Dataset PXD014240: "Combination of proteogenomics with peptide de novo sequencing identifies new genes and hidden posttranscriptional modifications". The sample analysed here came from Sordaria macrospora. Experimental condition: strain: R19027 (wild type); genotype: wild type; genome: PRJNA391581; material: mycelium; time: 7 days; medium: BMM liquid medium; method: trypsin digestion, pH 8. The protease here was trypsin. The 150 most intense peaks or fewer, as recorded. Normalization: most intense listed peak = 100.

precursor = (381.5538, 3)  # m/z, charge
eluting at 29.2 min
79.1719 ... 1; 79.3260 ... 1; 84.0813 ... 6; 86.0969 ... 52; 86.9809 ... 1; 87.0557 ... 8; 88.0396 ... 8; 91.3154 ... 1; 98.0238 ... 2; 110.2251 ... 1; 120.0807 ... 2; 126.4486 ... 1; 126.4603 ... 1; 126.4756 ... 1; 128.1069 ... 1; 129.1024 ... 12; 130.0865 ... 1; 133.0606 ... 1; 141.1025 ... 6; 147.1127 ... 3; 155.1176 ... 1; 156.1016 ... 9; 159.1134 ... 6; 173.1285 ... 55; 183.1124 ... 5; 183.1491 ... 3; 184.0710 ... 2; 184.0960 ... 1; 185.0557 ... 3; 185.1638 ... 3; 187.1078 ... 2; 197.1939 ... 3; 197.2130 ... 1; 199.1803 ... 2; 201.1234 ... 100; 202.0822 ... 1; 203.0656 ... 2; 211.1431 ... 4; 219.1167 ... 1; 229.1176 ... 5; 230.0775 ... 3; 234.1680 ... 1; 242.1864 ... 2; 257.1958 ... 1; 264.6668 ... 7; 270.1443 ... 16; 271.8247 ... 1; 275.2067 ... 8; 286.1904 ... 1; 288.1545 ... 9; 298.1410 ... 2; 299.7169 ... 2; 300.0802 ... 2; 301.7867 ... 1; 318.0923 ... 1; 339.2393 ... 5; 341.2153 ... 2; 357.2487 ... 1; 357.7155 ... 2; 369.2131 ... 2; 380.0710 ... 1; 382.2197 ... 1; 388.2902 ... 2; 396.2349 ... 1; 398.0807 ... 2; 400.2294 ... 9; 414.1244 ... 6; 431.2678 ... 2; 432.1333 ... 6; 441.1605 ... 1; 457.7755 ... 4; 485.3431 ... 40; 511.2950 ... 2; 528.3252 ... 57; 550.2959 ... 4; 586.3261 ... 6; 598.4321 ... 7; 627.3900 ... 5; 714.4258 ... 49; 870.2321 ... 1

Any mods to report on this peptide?
No.

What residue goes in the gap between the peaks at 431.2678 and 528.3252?
For a gap of 97.0574, the match is proline (P), with residue mass 97.0528.

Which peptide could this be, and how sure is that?
DISISVPQRK [0.90]

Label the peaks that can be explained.
84.0813  Imm-K-NH3
86.0969  Imm-L/I
88.0396  a_1
129.1024  y_1-H2O
130.0865  y_1-NH3
147.1127  y_1
159.1134  internal-SV-CO
187.1078  internal-SV
201.1234  a_2
229.1176  b_2
264.6668  y_4 2+
286.1904  y_2-NH3
288.1545  a_3
298.1410  b_3-H2O
357.7155  y_6 2+
382.2197  internal-PQR
431.2678  y_3
457.7755  y_8 2+
511.2950  y_4-NH3
528.3252  y_4
627.3900  y_5
714.4258  y_6

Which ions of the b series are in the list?
b2.